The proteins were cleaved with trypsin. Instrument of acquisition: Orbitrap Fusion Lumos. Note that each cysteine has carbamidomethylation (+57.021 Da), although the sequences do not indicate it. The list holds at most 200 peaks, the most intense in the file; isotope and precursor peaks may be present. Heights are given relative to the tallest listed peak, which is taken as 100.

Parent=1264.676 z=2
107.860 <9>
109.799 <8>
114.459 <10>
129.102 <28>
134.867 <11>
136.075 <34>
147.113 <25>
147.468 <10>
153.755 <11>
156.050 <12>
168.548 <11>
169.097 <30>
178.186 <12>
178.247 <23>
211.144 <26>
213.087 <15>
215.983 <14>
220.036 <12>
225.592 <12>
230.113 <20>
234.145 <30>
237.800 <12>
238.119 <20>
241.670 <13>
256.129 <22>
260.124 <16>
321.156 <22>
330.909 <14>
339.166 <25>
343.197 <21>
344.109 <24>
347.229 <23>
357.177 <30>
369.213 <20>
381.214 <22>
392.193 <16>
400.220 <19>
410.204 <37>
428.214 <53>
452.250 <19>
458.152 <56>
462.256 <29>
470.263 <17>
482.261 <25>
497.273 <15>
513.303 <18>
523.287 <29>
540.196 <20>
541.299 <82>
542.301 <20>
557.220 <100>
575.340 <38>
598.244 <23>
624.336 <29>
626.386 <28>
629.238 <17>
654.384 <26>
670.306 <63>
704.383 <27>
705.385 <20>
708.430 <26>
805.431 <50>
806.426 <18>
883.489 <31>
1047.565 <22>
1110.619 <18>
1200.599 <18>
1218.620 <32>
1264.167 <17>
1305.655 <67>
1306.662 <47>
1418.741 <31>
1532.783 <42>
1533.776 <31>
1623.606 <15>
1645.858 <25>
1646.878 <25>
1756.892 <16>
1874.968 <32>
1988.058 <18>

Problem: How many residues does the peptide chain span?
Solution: Its length is 24 residues.

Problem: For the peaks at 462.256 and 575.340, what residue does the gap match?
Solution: Spacing 113.084 -> leucine or isoleucine (L/I), residue mass 113.084.

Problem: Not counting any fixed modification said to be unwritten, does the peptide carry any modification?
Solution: No, nothing to report.

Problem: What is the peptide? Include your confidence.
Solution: IPASTALTQLNLSGNELTELDLSK
Probability correct: 99%

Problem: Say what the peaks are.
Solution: 129.102 y1-18; 147.113 y1; 169.097 int PA; 211.144 b2; 230.113 int TQ; 234.145 y2; 238.119 int PAS-18; 256.129 int PAS; 260.124 int AST; 339.166 int NEL-18; 343.197 int LTQ; 347.229 y3; 357.177 int NEL; 369.213 b4; 428.214 int PASTA; 452.250 b5-18; 462.256 y4; 470.263 b5; 513.303 a6; 523.287 b6-18; 541.299 b6; 542.301 b6 isotope; 575.340 y5; 626.386 a7; 654.384 b7; 704.383 y6; 705.385 y6 isotope; 805.431 y7; 883.489 b9; 1047.565 y9; 1110.619 b11; 1218.620 y11; 1305.655 y12; 1306.662 y12 isotope; 1418.741 y13; 1532.783 y14; 1533.776 y14 isotope; 1645.858 y15; 1756.892 y16-17; 1874.968 y17; 1988.058 y18